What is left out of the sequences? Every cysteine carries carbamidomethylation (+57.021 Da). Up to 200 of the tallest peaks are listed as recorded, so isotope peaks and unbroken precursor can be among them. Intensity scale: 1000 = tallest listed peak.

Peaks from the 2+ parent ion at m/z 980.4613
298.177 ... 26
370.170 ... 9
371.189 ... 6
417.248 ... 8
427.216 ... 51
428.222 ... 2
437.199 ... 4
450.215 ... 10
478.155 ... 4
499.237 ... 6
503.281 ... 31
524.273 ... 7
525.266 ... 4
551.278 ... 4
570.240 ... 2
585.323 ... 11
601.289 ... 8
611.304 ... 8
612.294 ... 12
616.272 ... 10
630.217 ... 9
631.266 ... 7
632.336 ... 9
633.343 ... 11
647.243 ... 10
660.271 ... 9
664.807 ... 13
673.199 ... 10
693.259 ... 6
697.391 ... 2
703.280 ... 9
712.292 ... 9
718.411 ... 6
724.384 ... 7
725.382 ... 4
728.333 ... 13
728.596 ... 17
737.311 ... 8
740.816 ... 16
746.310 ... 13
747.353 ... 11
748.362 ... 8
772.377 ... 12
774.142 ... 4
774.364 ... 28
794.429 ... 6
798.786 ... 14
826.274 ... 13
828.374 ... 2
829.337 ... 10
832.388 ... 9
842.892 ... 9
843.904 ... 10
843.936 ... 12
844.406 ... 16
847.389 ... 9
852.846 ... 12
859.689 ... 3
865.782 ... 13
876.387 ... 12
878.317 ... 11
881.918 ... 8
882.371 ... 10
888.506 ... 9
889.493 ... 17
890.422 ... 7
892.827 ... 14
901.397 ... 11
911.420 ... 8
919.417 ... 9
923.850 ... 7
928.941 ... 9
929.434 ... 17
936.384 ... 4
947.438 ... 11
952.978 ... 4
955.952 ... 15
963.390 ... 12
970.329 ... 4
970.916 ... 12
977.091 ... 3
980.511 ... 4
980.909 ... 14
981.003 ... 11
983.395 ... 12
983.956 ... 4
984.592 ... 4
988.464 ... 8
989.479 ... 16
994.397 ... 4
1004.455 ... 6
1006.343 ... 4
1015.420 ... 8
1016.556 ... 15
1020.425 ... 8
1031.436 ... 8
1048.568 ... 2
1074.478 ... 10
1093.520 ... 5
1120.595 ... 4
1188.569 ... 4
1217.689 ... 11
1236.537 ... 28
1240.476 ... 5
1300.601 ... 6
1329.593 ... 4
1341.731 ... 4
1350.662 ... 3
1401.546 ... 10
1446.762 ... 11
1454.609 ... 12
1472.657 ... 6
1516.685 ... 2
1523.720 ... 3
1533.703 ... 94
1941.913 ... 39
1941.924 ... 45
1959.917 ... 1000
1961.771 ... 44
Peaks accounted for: 503.281 is y4+, 632.336 is y5+ +E, 989.479 is y8+ +DEL, 1236.537 is y10+ +CS, 1533.703 is y13+ +PSL, 298.177 is b3+ +TPV, 427.216 is b4+ +E, 524.273 is b5+ +P, 611.304 is b6+ +S, 724.384 is b7+ +L, 1516.685 is y13-NH3+, 1959.917 is parent+, 428.222 is b4+ iso1, 725.382 is b7+ iso1
First choice: TPVEPSLCSDELEQVEK [90%]
Modifications: only the fixed ones
Elemental formula: C82H134N20O33S
Calculated mass: 1958.9143 Da
Precursor mass error: -3.2 ppm
Share of listed intensity explained: 56%
Backbone bonds with an ion: 8 of 16
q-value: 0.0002

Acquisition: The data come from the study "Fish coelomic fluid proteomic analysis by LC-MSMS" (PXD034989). The digest was prepared with trypsin. The instrument used was timsTOF Pro.